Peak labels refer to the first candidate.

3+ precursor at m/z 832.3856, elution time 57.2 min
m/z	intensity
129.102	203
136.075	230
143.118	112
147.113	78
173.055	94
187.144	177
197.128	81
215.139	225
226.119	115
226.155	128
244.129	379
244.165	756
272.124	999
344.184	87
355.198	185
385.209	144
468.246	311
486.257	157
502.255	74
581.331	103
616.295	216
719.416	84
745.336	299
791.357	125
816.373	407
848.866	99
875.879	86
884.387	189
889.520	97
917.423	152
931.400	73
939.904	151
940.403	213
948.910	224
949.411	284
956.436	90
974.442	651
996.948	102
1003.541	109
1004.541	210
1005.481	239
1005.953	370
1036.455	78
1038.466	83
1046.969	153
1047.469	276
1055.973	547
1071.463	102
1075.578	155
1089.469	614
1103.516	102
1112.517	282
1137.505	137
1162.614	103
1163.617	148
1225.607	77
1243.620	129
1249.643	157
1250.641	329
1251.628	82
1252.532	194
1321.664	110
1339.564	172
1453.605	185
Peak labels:
- y1-H2O+, 129.102
- imm(Y), 136.075
- y1+, 147.113
- b2+, 173.055
- int IT-CO, 187.144
- int IT-H2O, 197.128
- int IT, 215.139
- y2-H2O+, 226.155
- a3+, 244.129
- y2+, 244.165
- b3+, 272.124
- int TLE, 344.184
- y3-H2O+, 355.198
- b4+, 385.209
- b5-H2O+, 468.246
- b5+, 486.257
- y4+, 502.255
- b6-H2O+, 581.331
- y5+, 616.295
- y6+, 745.336
- y14++, 791.357
- y7+, 816.373
- y15++, 848.866
- y16-NH3++, 875.879
- y16++, 884.387
- y8+, 917.423
- y17-H2O++, 939.904
- y17-NH3++, 940.403
- y17++, 948.910
- y17++ iso1, 949.411
- y9-H2O+, 956.436
- y9+, 974.442
- y19-H2O++, 1046.969
- y19-NH3++, 1047.469
- y19++, 1055.973
- y10-H2O+, 1071.463
- y10+, 1089.469
- y20-H2O++, 1103.516
- y20++, 1112.517
- b12-H2O+, 1225.607
- b12+, 1243.620
- y11+, 1252.532
- y12+, 1339.564
- y13+, 1453.605
Leading candidate: DGVITLEADKNSYDGTAENEEPK
ID confidence: very strong
Molecular formula: C104H163N27O44; Mass error: +0.1 ppm; Share of listed intensity explained: 78%; Bonds covered: 20 of 22; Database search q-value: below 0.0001; Organism: Pisum sativum; Neutral mass: 2494.135 Da; Order taken from the database: D1-G2

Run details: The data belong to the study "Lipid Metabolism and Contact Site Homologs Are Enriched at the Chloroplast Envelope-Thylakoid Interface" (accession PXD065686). Sample origin: Lathyrus oleraceus. Sample conditions: material: chloroplast membrane fraction; extract: sucrose gradient membrane fraction, in-gel tryptic digest. The digesting enzyme was trypsin. For these measurements the instrument was Orbitrap Eclipse.